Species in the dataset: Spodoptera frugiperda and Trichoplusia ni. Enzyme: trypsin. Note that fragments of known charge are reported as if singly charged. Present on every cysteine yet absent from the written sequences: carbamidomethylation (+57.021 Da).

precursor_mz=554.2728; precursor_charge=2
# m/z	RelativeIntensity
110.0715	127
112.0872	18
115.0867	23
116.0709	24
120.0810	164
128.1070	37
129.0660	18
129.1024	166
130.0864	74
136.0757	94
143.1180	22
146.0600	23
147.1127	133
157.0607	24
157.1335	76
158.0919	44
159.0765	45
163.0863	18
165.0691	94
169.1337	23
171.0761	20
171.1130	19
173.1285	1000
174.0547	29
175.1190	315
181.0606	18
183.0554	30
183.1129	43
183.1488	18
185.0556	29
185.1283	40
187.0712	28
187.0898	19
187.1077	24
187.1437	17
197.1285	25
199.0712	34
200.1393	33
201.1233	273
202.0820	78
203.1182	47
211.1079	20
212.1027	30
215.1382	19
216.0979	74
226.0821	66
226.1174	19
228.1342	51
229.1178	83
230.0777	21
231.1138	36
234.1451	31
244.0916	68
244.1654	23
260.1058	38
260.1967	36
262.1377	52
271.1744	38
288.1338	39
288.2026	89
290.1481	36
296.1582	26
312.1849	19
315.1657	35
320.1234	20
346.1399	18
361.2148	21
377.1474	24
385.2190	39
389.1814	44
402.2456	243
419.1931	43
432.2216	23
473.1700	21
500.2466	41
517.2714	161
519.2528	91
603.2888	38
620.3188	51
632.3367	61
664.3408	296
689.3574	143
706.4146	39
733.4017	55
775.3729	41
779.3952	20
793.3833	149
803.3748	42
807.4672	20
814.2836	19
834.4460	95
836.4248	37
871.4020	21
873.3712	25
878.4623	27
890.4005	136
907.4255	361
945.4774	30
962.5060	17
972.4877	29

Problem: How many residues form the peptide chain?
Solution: 9 amino acid residues.

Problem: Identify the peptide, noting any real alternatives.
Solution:
  SLNEFDNIR	firm

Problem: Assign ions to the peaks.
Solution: 112.0872 (imm R-NH3), 120.0810 (imm F), 158.0919 (y1-NH3), 173.1285 (a2), 175.1190 (y1), 183.1129 (b2-H2O), 200.1393 (internal LN-CO), 201.1233 (b2), 202.0820 (internal DN-CO), 216.0979 (internal NE-CO), 226.0821 (internal NE-H2O), 228.1342 (internal LN), 230.0777 (internal DN), 244.0916 (internal NE), 271.1744 (y2-NH3), 288.2026 (y2), 315.1657 (b3), 377.1474 (internal FDN), 385.2190 (y3-NH3), 402.2456 (y3), 500.2466 (y4-NH3), 517.2714 (y4), 664.3408 (y5), 775.3729 (y6-H2O), 793.3833 (y6), 890.4005 (y7-NH3), 907.4255 (y7)